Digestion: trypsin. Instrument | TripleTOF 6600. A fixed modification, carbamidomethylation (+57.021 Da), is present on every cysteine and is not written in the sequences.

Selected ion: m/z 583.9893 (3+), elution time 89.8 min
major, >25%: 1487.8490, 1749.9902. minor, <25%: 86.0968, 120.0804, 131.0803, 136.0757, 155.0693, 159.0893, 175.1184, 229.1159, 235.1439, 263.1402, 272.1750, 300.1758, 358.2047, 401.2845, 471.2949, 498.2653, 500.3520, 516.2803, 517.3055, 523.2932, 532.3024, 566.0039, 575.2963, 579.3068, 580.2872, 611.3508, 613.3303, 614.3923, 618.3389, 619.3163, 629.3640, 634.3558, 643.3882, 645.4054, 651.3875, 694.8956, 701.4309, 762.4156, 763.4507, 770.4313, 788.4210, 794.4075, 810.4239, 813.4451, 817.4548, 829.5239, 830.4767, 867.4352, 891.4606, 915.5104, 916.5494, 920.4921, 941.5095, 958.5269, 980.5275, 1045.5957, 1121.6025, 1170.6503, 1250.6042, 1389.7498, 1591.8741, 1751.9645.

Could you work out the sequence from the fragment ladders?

The neutral mass is 1748.946 Da for the 3+ precursor at m/z 583.9893.

y ladder, read from the C-terminal end, beginning with water plus a proton (19.018):
y1 175.1184: +156.1006 = R
y3 401.2845: +226.1661 = tentatively L/I + L/I
y4 500.3520: +99.0675 = V
y5 614.3923: +114.0403 = N
y6 701.4309: +87.0386 = S
y7 830.4767: +129.0458 = E
y8 958.5269: +128.0502 = Q
y9 1121.6025: +163.0756 = Y
y(n) 1591.8741: +470.2716 = a gap, not read here
Beyond the last y ion, up to the whole peptide (MH+): 158.08 = a gap consistent with A + S, or G + T

b series, N-terminal residue first, counted from a proton (1.007):
b(n) 516.2803: +515.2730 = a gap, not read here
b(n) 629.3640: +113.0837 = L/I
b(n) 920.4921: +291.1281 = a gap consistent with Q + Y
b(n) 1250.6042: +330.1121 = a gap, not read here

Joining the ladders at b 516.2803 and y 1591.8741: 357.19 = a gap, not read here

These steps get as far as <gap 158.08><gap 357.19>LYQESNV<gap 226.1661>R, leaving the gaps open. Any L could be I.

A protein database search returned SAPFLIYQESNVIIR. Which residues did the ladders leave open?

158.08 Da is SA, whose residues add up to 158.069.
357.19 Da is PFL, whose residues add up to 357.205.
226.1661 Da is II, whose residues add up to 226.168.
Peptide mass: 1748.946 Da (calculated).

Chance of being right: 0.99
Fragment matches: {"629.3640": "b6", "830.4767": "y7", "701.4309": "y6", "1121.6025": "y9", "614.3923": "y5", "86.0968": "immonium L/I", "136.0757": "immonium Y", "1591.8741": "y13", "401.2845": "y3", "500.3520": "y4", "471.2949": "internal PFLI", "611.3508": "b6-H2O", "634.3558": "internal PFLIY", "813.4451": "y7-NH3", "941.5095": "y8-NH3", "958.5269": "y8", "498.2653": "b5-H2O", "120.0804": "immonium F", "175.1184": "y1", "516.2803": "b5", "762.4156": "internal PFLIYQ", "131.0803": "a2", "1250.6042": "b11", "920.4921": "b8"}